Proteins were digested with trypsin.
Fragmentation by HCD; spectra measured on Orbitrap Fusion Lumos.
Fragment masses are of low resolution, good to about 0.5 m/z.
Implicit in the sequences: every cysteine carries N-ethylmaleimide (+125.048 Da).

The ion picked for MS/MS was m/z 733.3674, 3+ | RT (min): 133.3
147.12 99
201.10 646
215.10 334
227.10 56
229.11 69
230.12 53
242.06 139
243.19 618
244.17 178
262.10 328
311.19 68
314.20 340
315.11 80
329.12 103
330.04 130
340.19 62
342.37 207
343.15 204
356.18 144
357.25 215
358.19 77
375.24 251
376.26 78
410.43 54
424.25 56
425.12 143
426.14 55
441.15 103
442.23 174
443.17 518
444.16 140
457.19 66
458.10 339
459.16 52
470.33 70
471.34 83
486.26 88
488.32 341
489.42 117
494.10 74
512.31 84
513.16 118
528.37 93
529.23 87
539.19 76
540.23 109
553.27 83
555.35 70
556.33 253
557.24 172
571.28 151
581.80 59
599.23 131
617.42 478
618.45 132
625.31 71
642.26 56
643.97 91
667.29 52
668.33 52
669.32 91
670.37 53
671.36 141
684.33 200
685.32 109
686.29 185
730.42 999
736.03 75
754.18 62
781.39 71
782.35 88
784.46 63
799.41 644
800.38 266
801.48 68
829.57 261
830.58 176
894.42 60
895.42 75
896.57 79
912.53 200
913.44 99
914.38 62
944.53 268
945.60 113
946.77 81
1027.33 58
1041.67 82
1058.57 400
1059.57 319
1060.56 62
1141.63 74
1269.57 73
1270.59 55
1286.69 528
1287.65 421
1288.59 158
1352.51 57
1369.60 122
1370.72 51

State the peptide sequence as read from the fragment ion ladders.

Precursor m/z 733.3674, charge 3+, neutral mass 2197.080 Da.

Take water plus a proton (19.018) as the start and read the y series from the C-terminus:
y1 147.12: +128.10 = K/Q
y2 262.10: +114.98 = D
y3 375.24: +113.14 = L/I
y4 488.32: +113.08 = L/I
y5 617.42: +129.10 = E
y6 730.42: +113.00 = L/I
y7 829.57: +99.15 = V
y8 944.53: +114.96 = D
y9 1058.57: +114.04 = N
y10 1286.69: +228.12 = C(+125.05)
Interval from the last y ion to the full peptide (MH+): 911.40 = a gap (residues unknown)

b series from the N-terminal end, starting value H+ (1.007):
b2 243.19: +242.18 = maybe E + L/I, or K/Q + N; order not shown
b3 314.20: +71.01 = A
b4 443.17: +128.97 = E
b5 556.33: +113.16 = L/I
b6 684.33: +128.00 = K/Q
b7 799.41: +115.08 = D
b8 912.53: +113.12 = L/I
b ion 1369.60: +457.07 = a gap (residues unknown)

So far the sequence reads (242.18 Da)AEL(K/Q)DLCNDVLELLD(K/Q), with masses in place of the unread parts. I and L are not distinguished.

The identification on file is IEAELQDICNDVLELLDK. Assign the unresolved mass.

242.18: IE, 242.127 by calculation
The peptide's calculated mass is 2197.082 Da.

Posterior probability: 0.99
What each peak is: 147.12 y1; 215.10 a2; 243.19 b2; 262.10 y2; 314.20 b3; 357.25 y3-H2O; 375.24 y3; 376.26 y3+i; 425.12 b4-H2O; 426.14 b4-H2O+i; 443.17 b4; 444.16 b4+i; 470.33 y4-H2O; 471.34 y4-NH3; 488.32 y4; 489.42 y4+i; 528.37 a5; 556.33 b5; 617.42 y5; 618.45 y5+i; 643.97 y10^2; 667.29 b6-NH3; 684.33 b6; 730.42 y6; 781.39 b7-H2O; 782.35 b7-NH3 or b13-H2O^2; 799.41 b7; 800.38 b7+i; 829.57 y7; 830.58 y7+i; 894.42 b8-H2O; 895.42 b8-NH3; 912.53 b8; 913.44 b8+i; 944.53 y8; 945.60 y8+i; 1058.57 y9; 1059.57 y9+i; 1269.57 y10-NH3; 1270.59 y10-NH3+i; 1286.69 y10; 1287.65 y10+i; 1369.60 b11; 1370.72 b11+i